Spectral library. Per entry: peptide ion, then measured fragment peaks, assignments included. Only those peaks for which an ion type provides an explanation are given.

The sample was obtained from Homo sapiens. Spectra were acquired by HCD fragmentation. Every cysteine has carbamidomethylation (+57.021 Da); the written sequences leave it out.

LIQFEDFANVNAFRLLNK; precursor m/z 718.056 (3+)
101.070	19	Q immonium
120.080	15	F immonium
147.113	7	y1
199.180	100	a2
227.176	25	b2
248.140	14	internal QF-CO
261.156	13	y2
276.134	13	internal QF
355.237	19	b3
392.147	13	internal FED
463.186	7	internal EDFA
520.207	11	internal QFED
594.857	17	y10²⁺
703.912	14	y12²⁺
761.412	32	y13²⁺
825.933	39	y14²⁺
899.466	53	y15²⁺
954.987	45	y16-NH3²⁺
963.496	40	y16²⁺
975.578	31	y8
1020.055	12	y17²⁺
1188.688	36	y10
ID confidence: 0.99